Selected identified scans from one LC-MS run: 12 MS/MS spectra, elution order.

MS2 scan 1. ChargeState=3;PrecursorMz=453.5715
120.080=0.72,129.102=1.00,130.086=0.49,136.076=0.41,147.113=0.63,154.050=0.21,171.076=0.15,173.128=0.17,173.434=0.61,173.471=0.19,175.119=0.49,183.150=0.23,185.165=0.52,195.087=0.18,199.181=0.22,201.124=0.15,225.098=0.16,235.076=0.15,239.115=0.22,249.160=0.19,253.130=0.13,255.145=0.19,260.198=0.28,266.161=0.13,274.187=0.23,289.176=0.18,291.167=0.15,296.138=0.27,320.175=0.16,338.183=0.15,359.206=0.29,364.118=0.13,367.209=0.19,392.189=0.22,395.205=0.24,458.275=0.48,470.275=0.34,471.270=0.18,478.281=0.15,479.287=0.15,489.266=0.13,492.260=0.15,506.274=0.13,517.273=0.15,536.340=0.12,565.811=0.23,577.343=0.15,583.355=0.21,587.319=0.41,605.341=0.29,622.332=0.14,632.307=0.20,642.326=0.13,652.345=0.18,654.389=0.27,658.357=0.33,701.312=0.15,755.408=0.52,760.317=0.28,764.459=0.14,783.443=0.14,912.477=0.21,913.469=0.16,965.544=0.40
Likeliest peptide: IVSM(ox)EEAISHVK
Reliability: 0.99
Backbone bonds with an ion: 6 of 11
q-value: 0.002
Neutral mass: 1357.693 Da
Interpreted peaks:
120.080=0.72 <n/a>,129.102=1.00 <y1-H2O>,130.086=0.49 <y1-NH3>,136.076=0.41 <n/a>,147.113=0.63 <y1>,154.050=0.21 <n/a>,171.076=0.15 <n/a>,173.128=0.17 <n/a>,173.434=0.61 <n/a>,173.471=0.19 <n/a>,175.119=0.49 <n/a>,183.150=0.23 <n/a>,185.165=0.52 <a2>,195.087=0.18 <n/a>,199.181=0.22 <n/a>,201.124=0.15 <n/a>,225.098=0.16 <n/a>,235.076=0.15 <n/a>,239.115=0.22 <n/a>,249.160=0.19 <n/a>,253.130=0.13 <n/a>,255.145=0.19 <n/a>,260.198=0.28 <n/a>,266.161=0.13 <n/a>,274.187=0.23 <n/a>,289.176=0.18 <n/a>,291.167=0.15 <n/a>,296.138=0.27 <n/a>,320.175=0.16 <n/a>,338.183=0.15 <n/a>,359.206=0.29 <n/a>,364.118=0.13 <n/a>,367.209=0.19 <n/a>,392.189=0.22 <n/a>,395.205=0.24 <n/a>,458.275=0.48 <n/a>,470.275=0.34 <y4>,471.270=0.18 <n/a>,478.281=0.15 <n/a>,479.287=0.15 <n/a>,489.266=0.13 <n/a>,492.260=0.15 <n/a>,506.274=0.13 <n/a>,517.273=0.15 <n/a>,536.340=0.12 <n/a>,565.811=0.23 <n/a>,577.343=0.15 <n/a>,583.355=0.21 <y5>,587.319=0.41 <n/a>,605.341=0.29 <n/a>,622.332=0.14 <n/a>,632.307=0.20 <n/a>,642.326=0.13 <n/a>,652.345=0.18 <n/a>,654.389=0.27 <y6>,658.357=0.33 <n/a>,701.312=0.15 <n/a>,755.408=0.52 <n/a>,760.317=0.28 <n/a>,764.459=0.14 <n/a>,783.443=0.14 <y7>,912.477=0.21 <y8>,913.469=0.16 <n/a>,965.544=0.40 <n/a>

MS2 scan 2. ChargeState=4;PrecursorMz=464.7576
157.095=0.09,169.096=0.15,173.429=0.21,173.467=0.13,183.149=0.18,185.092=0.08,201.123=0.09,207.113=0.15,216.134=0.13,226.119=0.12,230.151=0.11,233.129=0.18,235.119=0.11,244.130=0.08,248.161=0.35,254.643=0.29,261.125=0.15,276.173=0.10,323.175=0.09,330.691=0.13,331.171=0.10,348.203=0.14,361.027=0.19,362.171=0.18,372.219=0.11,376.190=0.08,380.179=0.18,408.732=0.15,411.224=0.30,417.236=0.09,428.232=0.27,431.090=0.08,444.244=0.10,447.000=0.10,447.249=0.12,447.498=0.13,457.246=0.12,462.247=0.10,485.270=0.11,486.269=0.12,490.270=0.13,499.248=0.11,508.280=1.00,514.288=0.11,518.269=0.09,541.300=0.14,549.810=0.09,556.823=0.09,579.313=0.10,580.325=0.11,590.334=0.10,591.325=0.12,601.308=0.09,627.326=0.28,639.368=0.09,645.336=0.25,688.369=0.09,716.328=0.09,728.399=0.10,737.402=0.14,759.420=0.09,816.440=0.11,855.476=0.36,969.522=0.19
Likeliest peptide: APSKDLFKNPIHPYTK
Reliability: 0.99
Backbone bonds with an ion: 10 of 15
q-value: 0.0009
Neutral mass: 1855.001 Da
Interpreted peaks:
157.095=0.09 <n/a>,169.096=0.15 <b2>,173.429=0.21 <n/a>,173.467=0.13 <n/a>,183.149=0.18 <n/a>,185.092=0.08 <internal-PS>,201.123=0.09 <n/a>,207.113=0.15 <n/a>,216.134=0.13 <internal-SK>,226.119=0.12 <n/a>,230.151=0.11 <y2-H2O>,233.129=0.18 <internal-PY-CO>,235.119=0.11 <internal-HP>,244.130=0.08 <internal-KD>,248.161=0.35 <y2>,254.643=0.29 <y4²⁺>,261.125=0.15 <internal-PY>,276.173=0.10 <internal-FK>,323.175=0.09 <y5²⁺>,330.691=0.13 <n/a>,331.171=0.10 <n/a>,348.203=0.14 <internal-PIH>,361.027=0.19 <n/a>,362.171=0.18 <internal-PYT>,372.219=0.11 <n/a>,376.190=0.08 <internal-DLF>,380.179=0.18 <n/a>,408.732=0.15 <n/a>,411.224=0.30 <y3>,417.236=0.09 <n/a>,428.232=0.27 <y7²⁺>,431.090=0.08 <n/a>,444.244=0.10 <internal-SKDL>,447.000=0.10 <y15⁴⁺>,447.249=0.12 <y15⁴⁺ 13C>,447.498=0.13 <y15⁴⁺ 13C2>,457.246=0.12 <n/a>,462.247=0.10 <internal-NPIH>,485.270=0.11 <y8²⁺>,486.269=0.12 <n/a>,490.270=0.13 <y4-H2O>,499.248=0.11 <b5>,508.280=1.00 <y4>,514.288=0.11 <n/a>,518.269=0.09 <n/a>,541.300=0.14 <internal-PSKDL>,549.810=0.09 <b10²⁺>,556.823=0.09 <n/a>,579.313=0.10 <n/a>,580.325=0.11 <n/a>,590.334=0.10 <n/a>,591.325=0.12 <n/a>,601.308=0.09 <n/a>,627.326=0.28 <y5-H2O>,639.368=0.09 <n/a>,645.336=0.25 <y5>,688.369=0.09 <internal-PSKDLF>,716.328=0.09 <n/a>,728.399=0.10 <y12-NH3²⁺>,737.402=0.14 <n/a>,759.420=0.09 <n/a>,816.440=0.11 <n/a>,855.476=0.36 <y7>,969.522=0.19 <y8>

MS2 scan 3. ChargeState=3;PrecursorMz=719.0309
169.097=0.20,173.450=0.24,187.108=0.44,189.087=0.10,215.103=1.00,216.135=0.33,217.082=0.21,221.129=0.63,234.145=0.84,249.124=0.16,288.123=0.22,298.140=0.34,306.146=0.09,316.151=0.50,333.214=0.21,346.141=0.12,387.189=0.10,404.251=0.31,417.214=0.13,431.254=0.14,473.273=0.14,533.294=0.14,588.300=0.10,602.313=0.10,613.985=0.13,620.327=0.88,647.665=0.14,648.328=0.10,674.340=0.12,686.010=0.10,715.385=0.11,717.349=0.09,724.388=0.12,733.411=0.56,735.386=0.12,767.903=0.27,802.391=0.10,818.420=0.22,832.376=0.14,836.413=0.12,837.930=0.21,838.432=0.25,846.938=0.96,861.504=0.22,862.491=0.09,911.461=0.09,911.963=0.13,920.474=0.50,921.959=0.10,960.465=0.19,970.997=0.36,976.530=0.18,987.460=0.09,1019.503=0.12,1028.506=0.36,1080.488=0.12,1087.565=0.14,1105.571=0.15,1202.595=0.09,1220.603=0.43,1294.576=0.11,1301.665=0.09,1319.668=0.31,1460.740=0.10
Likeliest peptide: VDTFGTSKVDEDKISEAVSK
Reliability: 0.99
Backbone bonds with an ion: 18 of 19
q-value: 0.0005
Neutral mass: 2154.071 Da
Interpreted peaks:
169.097=0.20 <n/a>,173.450=0.24 <n/a>,187.108=0.44 <a2>,189.087=0.10 <internal-TS>,215.103=1.00 <b2>,216.135=0.33 <y2-H2O>,217.082=0.21 <internal-DT>,221.129=0.63 <internal-TF-CO>,234.145=0.84 <y2>,249.124=0.16 <internal-TF>,288.123=0.22 <n/a>,298.140=0.34 <b3-H2O>,306.146=0.09 <internal-TFG>,316.151=0.50 <b3>,333.214=0.21 <y3>,346.141=0.12 <n/a>,387.189=0.10 <internal-SEAV>,404.251=0.31 <y4>,417.214=0.13 <n/a>,431.254=0.14 <y8²⁺>,473.273=0.14 <n/a>,533.294=0.14 <y5>,588.300=0.10 <n/a>,602.313=0.10 <y6-H2O>,613.985=0.13 <y17³⁺>,620.327=0.88 <y6>,647.665=0.14 <y18³⁺>,648.328=0.10 <n/a>,674.340=0.12 <n/a>,686.010=0.10 <y19³⁺>,715.385=0.11 <n/a>,717.349=0.09 <n/a>,724.388=0.12 <y13²⁺>,733.411=0.56 <y7>,735.386=0.12 <n/a>,767.903=0.27 <y14²⁺>,802.391=0.10 <n/a>,818.420=0.22 <y15²⁺>,832.376=0.14 <n/a>,836.413=0.12 <b8>,837.930=0.21 <y16-H2O²⁺>,838.432=0.25 <y16-NH3²⁺>,846.938=0.96 <y16²⁺>,861.504=0.22 <y8>,862.491=0.09 <n/a>,911.461=0.09 <y17-H2O²⁺>,911.963=0.13 <y17-NH3²⁺>,920.474=0.50 <y17²⁺>,921.959=0.10 <n/a>,960.465=0.19 <n/a>,970.997=0.36 <y18²⁺>,976.530=0.18 <y9>,987.460=0.09 <n/a>,1019.503=0.12 <y19-H2O²⁺>,1028.506=0.36 <y19²⁺>,1080.488=0.12 <n/a>,1087.565=0.14 <y10-H2O>,1105.571=0.15 <y10>,1202.595=0.09 <y11-H2O>,1220.603=0.43 <y11>,1294.576=0.11 <b12>,1301.665=0.09 <y12-H2O>,1319.668=0.31 <y12>,1460.740=0.10 <n/a>

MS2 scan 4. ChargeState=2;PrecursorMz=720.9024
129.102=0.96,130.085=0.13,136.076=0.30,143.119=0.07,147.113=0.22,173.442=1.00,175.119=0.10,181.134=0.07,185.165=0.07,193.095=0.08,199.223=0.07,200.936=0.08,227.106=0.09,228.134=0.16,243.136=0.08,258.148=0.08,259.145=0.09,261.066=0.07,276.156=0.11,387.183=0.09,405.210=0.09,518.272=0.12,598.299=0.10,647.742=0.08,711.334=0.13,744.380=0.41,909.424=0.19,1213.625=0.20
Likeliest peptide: KVLENLPEIEEK
Reliability: 0.90
Backbone bonds with an ion: 4 of 11
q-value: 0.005
Neutral mass: 1439.790 Da
Interpreted peaks:
129.102=0.96 <y1-H2O>,130.085=0.13 <y1-NH3>,136.076=0.30 <n/a>,143.119=0.07 <n/a>,147.113=0.22 <y1>,173.442=1.00 <n/a>,175.119=0.10 <n/a>,181.134=0.07 <n/a>,185.165=0.07 <n/a>,193.095=0.08 <n/a>,199.223=0.07 <n/a>,200.936=0.08 <n/a>,227.106=0.09 <n/a>,228.134=0.16 <n/a>,243.136=0.08 <n/a>,258.148=0.08 <y2-H2O>,259.145=0.09 <n/a>,261.066=0.07 <n/a>,276.156=0.11 <y2>,387.183=0.09 <y3-H2O>,405.210=0.09 <n/a>,518.272=0.12 <n/a>,598.299=0.10 <n/a>,647.742=0.08 <n/a>,711.334=0.13 <n/a>,744.380=0.41 <y6>,909.424=0.19 <n/a>,1213.625=0.20 <y10>

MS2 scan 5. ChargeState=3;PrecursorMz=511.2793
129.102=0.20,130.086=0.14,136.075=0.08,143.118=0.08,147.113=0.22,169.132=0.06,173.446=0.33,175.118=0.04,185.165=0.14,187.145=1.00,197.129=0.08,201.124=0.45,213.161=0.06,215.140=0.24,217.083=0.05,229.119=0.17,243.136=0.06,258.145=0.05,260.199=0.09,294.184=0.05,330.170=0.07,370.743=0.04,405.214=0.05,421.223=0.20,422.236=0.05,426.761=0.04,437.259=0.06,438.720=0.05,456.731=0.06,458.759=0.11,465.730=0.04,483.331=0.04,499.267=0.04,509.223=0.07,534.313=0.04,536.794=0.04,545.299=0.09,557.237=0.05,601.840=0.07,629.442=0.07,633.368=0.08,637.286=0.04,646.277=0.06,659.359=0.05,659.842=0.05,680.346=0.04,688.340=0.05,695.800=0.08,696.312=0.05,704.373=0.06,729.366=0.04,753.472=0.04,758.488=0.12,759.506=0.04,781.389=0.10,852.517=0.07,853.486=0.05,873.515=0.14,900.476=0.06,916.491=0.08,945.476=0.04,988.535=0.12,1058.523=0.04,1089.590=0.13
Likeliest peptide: TLDLTDDEKQILK
Reliability: 0.99
Backbone bonds with an ion: 10 of 12
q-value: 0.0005
Neutral mass: 1530.816 Da
Interpreted peaks:
129.102=0.20 <y1-H2O>,130.086=0.14 <y1-NH3>,136.075=0.08 <n/a>,143.118=0.08 <n/a>,147.113=0.22 <y1>,169.132=0.06 <n/a>,173.446=0.33 <n/a>,175.118=0.04 <n/a>,185.165=0.14 <n/a>,187.145=1.00 <y3²⁺>,197.129=0.08 <b2-H2O>,201.124=0.45 <internal-LD-CO>,213.161=0.06 <n/a>,215.140=0.24 <b2>,217.083=0.05 <internal-TD>,229.119=0.17 <internal-LD>,243.136=0.06 <n/a>,258.145=0.05 <internal-EK>,260.199=0.09 <y2>,294.184=0.05 <n/a>,330.170=0.07 <b3>,370.743=0.04 <y6-H2O²⁺>,405.214=0.05 <n/a>,421.223=0.20 <n/a>,422.236=0.05 <n/a>,426.761=0.04 <n/a>,437.259=0.06 <y7²⁺>,438.720=0.05 <n/a>,456.731=0.06 <n/a>,458.759=0.11 <n/a>,465.730=0.04 <n/a>,483.331=0.04 <y4-H2O>,499.267=0.04 <n/a>,509.223=0.07 <n/a>,534.313=0.04 <n/a>,536.794=0.04 <y9-NH3²⁺>,545.299=0.09 <y9²⁺>,557.237=0.05 <n/a>,601.840=0.07 <y10²⁺>,629.442=0.07 <y5>,633.368=0.08 <n/a>,637.286=0.04 <n/a>,646.277=0.06 <n/a>,659.359=0.05 <y11²⁺>,659.842=0.05 <n/a>,680.346=0.04 <n/a>,688.340=0.05 <n/a>,695.800=0.08 <n/a>,696.312=0.05 <n/a>,704.373=0.06 <n/a>,729.366=0.04 <n/a>,753.472=0.04 <n/a>,758.488=0.12 <y6>,759.506=0.04 <n/a>,781.389=0.10 <n/a>,852.517=0.07 <n/a>,853.486=0.05 <n/a>,873.515=0.14 <y7>,900.476=0.06 <n/a>,916.491=0.08 <n/a>,945.476=0.04 <n/a>,988.535=0.12 <y8>,1058.523=0.04 <n/a>,1089.590=0.13 <y9>

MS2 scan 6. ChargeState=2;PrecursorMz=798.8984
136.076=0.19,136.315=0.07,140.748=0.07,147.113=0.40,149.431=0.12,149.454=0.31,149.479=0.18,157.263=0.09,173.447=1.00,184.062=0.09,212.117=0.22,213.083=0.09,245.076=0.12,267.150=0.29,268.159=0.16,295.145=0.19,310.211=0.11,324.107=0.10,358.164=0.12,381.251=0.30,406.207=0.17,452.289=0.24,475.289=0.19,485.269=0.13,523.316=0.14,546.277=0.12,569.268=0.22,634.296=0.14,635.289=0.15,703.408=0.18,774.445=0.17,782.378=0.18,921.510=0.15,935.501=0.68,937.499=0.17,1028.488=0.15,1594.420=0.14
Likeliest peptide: FFETHPGLVYC(cam)VK
Reliability: 0.90
Backbone bonds with an ion: 5 of 12
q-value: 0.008
Neutral mass: 1595.782 Da
Interpreted peaks:
136.076=0.19 <Y immonium>,136.315=0.07 <n/a>,140.748=0.07 <n/a>,147.113=0.40 <y1>,149.431=0.12 <n/a>,149.454=0.31 <n/a>,149.479=0.18 <n/a>,157.263=0.09 <n/a>,173.447=1.00 <n/a>,184.062=0.09 <n/a>,212.117=0.22 <n/a>,213.083=0.09 <n/a>,245.076=0.12 <n/a>,267.150=0.29 <a2>,268.159=0.16 <n/a>,295.145=0.19 <b2>,310.211=0.11 <n/a>,324.107=0.10 <n/a>,358.164=0.12 <n/a>,381.251=0.30 <n/a>,406.207=0.17 <y3>,452.289=0.24 <n/a>,475.289=0.19 <n/a>,485.269=0.13 <n/a>,523.316=0.14 <n/a>,546.277=0.12 <n/a>,569.268=0.22 <y4>,634.296=0.14 <n/a>,635.289=0.15 <n/a>,703.408=0.18 <n/a>,774.445=0.17 <n/a>,782.378=0.18 <n/a>,921.510=0.15 <n/a>,935.501=0.68 <y8>,937.499=0.17 <n/a>,1028.488=0.15 <n/a>,1594.420=0.14 <n/a>

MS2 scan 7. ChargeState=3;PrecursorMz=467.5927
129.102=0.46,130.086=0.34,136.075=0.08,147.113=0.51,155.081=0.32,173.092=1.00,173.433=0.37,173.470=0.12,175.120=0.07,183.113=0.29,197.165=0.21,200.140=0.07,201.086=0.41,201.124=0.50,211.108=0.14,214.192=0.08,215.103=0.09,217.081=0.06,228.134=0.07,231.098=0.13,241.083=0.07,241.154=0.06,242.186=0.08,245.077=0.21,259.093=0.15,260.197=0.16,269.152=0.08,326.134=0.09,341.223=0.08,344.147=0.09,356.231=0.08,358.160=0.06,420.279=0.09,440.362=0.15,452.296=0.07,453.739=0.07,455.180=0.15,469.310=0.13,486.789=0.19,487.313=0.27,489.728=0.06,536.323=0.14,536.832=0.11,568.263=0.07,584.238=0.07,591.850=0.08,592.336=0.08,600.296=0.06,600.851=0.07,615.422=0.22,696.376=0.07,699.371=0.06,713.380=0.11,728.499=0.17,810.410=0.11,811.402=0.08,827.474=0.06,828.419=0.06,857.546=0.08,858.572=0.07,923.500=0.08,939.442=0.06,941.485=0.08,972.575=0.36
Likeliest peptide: AEEVDELKNLIK
Reliability: 0.99
Backbone bonds with an ion: 8 of 11
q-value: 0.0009
Neutral mass: 1399.756 Da
Interpreted peaks:
129.102=0.46 <y1-H2O>,130.086=0.34 <y1-NH3>,136.075=0.08 <n/a>,147.113=0.51 <y1>,155.081=0.32 <n/a>,173.092=1.00 <a2>,173.433=0.37 <n/a>,173.470=0.12 <n/a>,175.120=0.07 <n/a>,183.113=0.29 <n/a>,197.165=0.21 <n/a>,200.140=0.07 <n/a>,201.086=0.41 <b2>,201.124=0.50 <n/a>,211.108=0.14 <n/a>,214.192=0.08 <n/a>,215.103=0.09 <n/a>,217.081=0.06 <n/a>,228.134=0.07 <n/a>,231.098=0.13 <n/a>,241.083=0.07 <n/a>,241.154=0.06 <n/a>,242.186=0.08 <y2-H2O>,245.077=0.21 <n/a>,259.093=0.15 <n/a>,260.197=0.16 <y2>,269.152=0.08 <n/a>,326.134=0.09 <internal-EVD-H2O>,341.223=0.08 <n/a>,344.147=0.09 <internal-EVD>,356.231=0.08 <internal-LKN>,358.160=0.06 <internal-EEV>,420.279=0.09 <n/a>,440.362=0.15 <n/a>,452.296=0.07 <n/a>,453.739=0.07 <n/a>,455.180=0.15 <n/a>,469.310=0.13 <y4-H2O>,486.789=0.19 <y8²⁺>,487.313=0.27 <n/a>,489.728=0.06 <n/a>,536.323=0.14 <y9²⁺>,536.832=0.11 <n/a>,568.263=0.07 <n/a>,584.238=0.07 <n/a>,591.850=0.08 <y10-H2O²⁺>,592.336=0.08 <y10-NH3²⁺>,600.296=0.06 <n/a>,600.851=0.07 <y10²⁺>,615.422=0.22 <y5>,696.376=0.07 <n/a>,699.371=0.06 <n/a>,713.380=0.11 <n/a>,728.499=0.17 <y6>,810.410=0.11 <n/a>,811.402=0.08 <n/a>,827.474=0.06 <n/a>,828.419=0.06 <n/a>,857.546=0.08 <y7>,858.572=0.07 <n/a>,923.500=0.08 <n/a>,939.442=0.06 <n/a>,941.485=0.08 <n/a>,972.575=0.36 <y8>

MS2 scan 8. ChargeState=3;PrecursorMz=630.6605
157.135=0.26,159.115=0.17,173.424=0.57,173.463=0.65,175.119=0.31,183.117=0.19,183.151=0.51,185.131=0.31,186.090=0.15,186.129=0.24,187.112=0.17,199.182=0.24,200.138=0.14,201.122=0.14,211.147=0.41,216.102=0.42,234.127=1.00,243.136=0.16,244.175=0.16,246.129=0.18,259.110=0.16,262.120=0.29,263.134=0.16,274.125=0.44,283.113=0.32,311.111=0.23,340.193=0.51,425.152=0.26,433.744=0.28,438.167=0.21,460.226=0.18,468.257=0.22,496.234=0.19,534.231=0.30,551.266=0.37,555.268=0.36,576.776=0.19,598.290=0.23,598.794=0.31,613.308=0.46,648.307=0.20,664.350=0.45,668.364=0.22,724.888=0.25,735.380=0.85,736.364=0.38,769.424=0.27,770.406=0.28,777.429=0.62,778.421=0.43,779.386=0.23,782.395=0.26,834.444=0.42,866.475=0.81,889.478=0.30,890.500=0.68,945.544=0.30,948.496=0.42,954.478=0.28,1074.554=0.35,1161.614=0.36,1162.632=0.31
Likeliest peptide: IC(cam)PLEPLNSPTLSTGYK
Reliability: 0.90
Backbone bonds with an ion: 7 of 16
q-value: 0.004
Neutral mass: 1888.960 Da
Interpreted peaks:
157.135=0.26 <n/a>,159.115=0.17 <n/a>,173.424=0.57 <n/a>,173.463=0.65 <n/a>,175.119=0.31 <n/a>,183.117=0.19 <n/a>,183.151=0.51 <n/a>,185.131=0.31 <n/a>,186.090=0.15 <n/a>,186.129=0.24 <n/a>,187.112=0.17 <n/a>,199.182=0.24 <n/a>,200.138=0.14 <n/a>,201.122=0.14 <n/a>,211.147=0.41 <n/a>,216.102=0.42 <n/a>,234.127=1.00 <n/a>,243.136=0.16 <n/a>,244.175=0.16 <n/a>,246.129=0.18 <a2>,259.110=0.16 <n/a>,262.120=0.29 <n/a>,263.134=0.16 <n/a>,274.125=0.44 <b2>,283.113=0.32 <n/a>,311.111=0.23 <n/a>,340.193=0.51 <n/a>,425.152=0.26 <n/a>,433.744=0.28 <y8²⁺>,438.167=0.21 <n/a>,460.226=0.18 <n/a>,468.257=0.22 <y4>,496.234=0.19 <n/a>,534.231=0.30 <n/a>,551.266=0.37 <n/a>,555.268=0.36 <y5>,576.776=0.19 <n/a>,598.290=0.23 <n/a>,598.794=0.31 <n/a>,613.308=0.46 <b5>,648.307=0.20 <n/a>,664.350=0.45 <n/a>,668.364=0.22 <y6>,724.888=0.25 <n/a>,735.380=0.85 <n/a>,736.364=0.38 <n/a>,769.424=0.27 <y7>,770.406=0.28 <n/a>,777.429=0.62 <n/a>,778.421=0.43 <n/a>,779.386=0.23 <n/a>,782.395=0.26 <n/a>,834.444=0.42 <n/a>,866.475=0.81 <y8>,889.478=0.30 <n/a>,890.500=0.68 <n/a>,945.544=0.30 <n/a>,948.496=0.42 <n/a>,954.478=0.28 <n/a>,1074.554=0.35 <n/a>,1161.614=0.36 <n/a>,1162.632=0.31 <y11-H2O>

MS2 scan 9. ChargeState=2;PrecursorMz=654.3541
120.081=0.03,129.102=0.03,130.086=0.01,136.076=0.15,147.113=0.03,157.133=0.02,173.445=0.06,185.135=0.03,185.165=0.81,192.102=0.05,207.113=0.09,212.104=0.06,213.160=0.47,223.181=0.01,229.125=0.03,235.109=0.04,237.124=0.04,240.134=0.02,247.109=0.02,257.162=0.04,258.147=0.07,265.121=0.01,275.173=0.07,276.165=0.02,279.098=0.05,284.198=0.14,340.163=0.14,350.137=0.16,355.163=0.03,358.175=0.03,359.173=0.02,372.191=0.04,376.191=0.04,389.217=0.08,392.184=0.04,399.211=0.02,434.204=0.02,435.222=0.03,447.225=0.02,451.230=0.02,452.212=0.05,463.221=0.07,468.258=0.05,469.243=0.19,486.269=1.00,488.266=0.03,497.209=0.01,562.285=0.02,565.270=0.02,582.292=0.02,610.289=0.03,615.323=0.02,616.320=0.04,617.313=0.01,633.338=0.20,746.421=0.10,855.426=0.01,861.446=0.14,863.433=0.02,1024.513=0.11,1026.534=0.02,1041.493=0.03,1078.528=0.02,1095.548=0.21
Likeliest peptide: VIAYDLFPNQK
Reliability: 0.99
Backbone bonds with an ion: 9 of 10
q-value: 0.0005
Neutral mass: 1306.694 Da
Interpreted peaks:
120.081=0.03 <F immonium>,129.102=0.03 <y1-H2O>,130.086=0.01 <y1-NH3>,136.076=0.15 <Y immonium>,147.113=0.03 <y1>,157.133=0.02 <n/a>,173.445=0.06 <n/a>,185.135=0.03 <n/a>,185.165=0.81 <a2>,192.102=0.05 <n/a>,207.113=0.09 <internal-AY-CO>,212.104=0.06 <internal-PN>,213.160=0.47 <b2>,223.181=0.01 <n/a>,229.125=0.03 <n/a>,235.109=0.04 <internal-AY>,237.124=0.04 <n/a>,240.134=0.02 <n/a>,247.109=0.02 <n/a>,257.162=0.04 <y2-H2O>,258.147=0.07 <y2-NH3>,265.121=0.01 <n/a>,275.173=0.07 <y2>,276.165=0.02 <n/a>,279.098=0.05 <internal-YD>,284.198=0.14 <b3>,340.163=0.14 <internal-PNQ>,350.137=0.16 <internal-AYD>,355.163=0.03 <n/a>,358.175=0.03 <n/a>,359.173=0.02 <internal-FPN>,372.191=0.04 <y3-NH3>,376.191=0.04 <n/a>,389.217=0.08 <y3>,392.184=0.04 <internal-YDL>,399.211=0.02 <n/a>,434.204=0.02 <n/a>,435.222=0.03 <n/a>,447.225=0.02 <n/a>,451.230=0.02 <n/a>,452.212=0.05 <n/a>,463.221=0.07 <internal-IAYD>,468.258=0.05 <y4-H2O>,469.243=0.19 <y4-NH3>,486.269=1.00 <y4>,488.266=0.03 <n/a>,497.209=0.01 <n/a>,562.285=0.02 <b5>,565.270=0.02 <n/a>,582.292=0.02 <n/a>,610.289=0.03 <n/a>,615.323=0.02 <n/a>,616.320=0.04 <n/a>,617.313=0.01 <n/a>,633.338=0.20 <y5>,746.421=0.10 <y6>,855.426=0.01 <n/a>,861.446=0.14 <y7>,863.433=0.02 <n/a>,1024.513=0.11 <y8>,1026.534=0.02 <n/a>,1041.493=0.03 <n/a>,1078.528=0.02 <y9-NH3>,1095.548=0.21 <y9>

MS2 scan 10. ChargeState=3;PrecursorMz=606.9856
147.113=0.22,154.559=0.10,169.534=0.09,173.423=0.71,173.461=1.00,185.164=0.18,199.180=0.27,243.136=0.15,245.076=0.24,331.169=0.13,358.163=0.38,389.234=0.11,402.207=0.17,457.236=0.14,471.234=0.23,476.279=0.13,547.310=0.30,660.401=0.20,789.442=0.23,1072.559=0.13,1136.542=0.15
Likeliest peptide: ILDEIVAEM(ox)EIASLEK
Reliability: 0.90
Backbone bonds with an ion: 7 of 15
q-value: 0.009
Neutral mass: 1817.935 Da
Interpreted peaks:
147.113=0.22 <y1>,154.559=0.10 <n/a>,169.534=0.09 <n/a>,173.423=0.71 <n/a>,173.461=1.00 <n/a>,185.164=0.18 <n/a>,199.180=0.27 <a2>,243.136=0.15 <n/a>,245.076=0.24 <n/a>,331.169=0.13 <n/a>,358.163=0.38 <internal-LDE>,389.234=0.11 <y3>,402.207=0.17 <n/a>,457.236=0.14 <n/a>,471.234=0.23 <n/a>,476.279=0.13 <y4>,547.310=0.30 <y5>,660.401=0.20 <y6>,789.442=0.23 <y7>,1072.559=0.13 <y10-CH4SO>,1136.542=0.15 <y10>

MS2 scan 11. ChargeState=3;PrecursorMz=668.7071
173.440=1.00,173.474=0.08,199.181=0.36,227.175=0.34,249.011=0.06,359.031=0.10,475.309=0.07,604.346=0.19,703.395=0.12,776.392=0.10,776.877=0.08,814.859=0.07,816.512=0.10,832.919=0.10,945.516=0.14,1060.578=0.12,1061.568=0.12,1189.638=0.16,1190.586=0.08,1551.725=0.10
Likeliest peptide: ILILGASFEDELVEATKR
Reliability: 0.90
Backbone bonds with an ion: 8 of 17
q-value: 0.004
Neutral mass: 2003.099 Da
Interpreted peaks:
173.440=1.00 <n/a>,173.474=0.08 <n/a>,199.181=0.36 <a2>,227.175=0.34 <b2>,249.011=0.06 <n/a>,359.031=0.10 <n/a>,475.309=0.07 <y4>,604.346=0.19 <y5>,703.395=0.12 <n/a>,776.392=0.10 <y14²⁺>,776.877=0.08 <n/a>,814.859=0.07 <n/a>,816.512=0.10 <y7>,832.919=0.10 <y15²⁺>,945.516=0.14 <n/a>,1060.578=0.12 <y9>,1061.568=0.12 <n/a>,1189.638=0.16 <y10>,1190.586=0.08 <n/a>,1551.725=0.10 <n/a>

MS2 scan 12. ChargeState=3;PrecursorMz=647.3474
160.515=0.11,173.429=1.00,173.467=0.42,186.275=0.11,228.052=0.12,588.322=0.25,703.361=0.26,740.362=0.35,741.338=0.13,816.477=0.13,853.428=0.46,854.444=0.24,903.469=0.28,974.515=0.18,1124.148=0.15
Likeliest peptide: KPNAAEEIIASLDIWRN
Reliability: 0.90
Backbone bonds with an ion: 6 of 16
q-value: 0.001
Neutral mass: 1939.020 Da
Interpreted peaks:
160.515=0.11 <n/a>,173.429=1.00 <n/a>,173.467=0.42 <n/a>,186.275=0.11 <n/a>,228.052=0.12 <n/a>,588.322=0.25 <y4>,703.361=0.26 <y5>,740.362=0.35 <b7>,741.338=0.13 <n/a>,816.477=0.13 <n/a>,853.428=0.46 <b8>,854.444=0.24 <n/a>,903.469=0.28 <y7>,974.515=0.18 <y8>,1124.148=0.15 <n/a>

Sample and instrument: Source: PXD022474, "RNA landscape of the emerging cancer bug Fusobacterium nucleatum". Organism(s): Fusobacterium nucleatum subsp. nucleatum ATCC 23726. The study maps the RNA landscape of Fusobacterium nucleatum and tests the regulatory sRNA FoxI by proteomics. Total protein or outer membrane fractions were analysed from bacteria carrying an empty vector, a FoxI overexpression plasmid, or a plasmid expressing the mutant FoxI-3C, with a gel region of interest analysed. The protease used was trypsin. MS/MS on Orbitrap Fusion, fragmentation by HCD.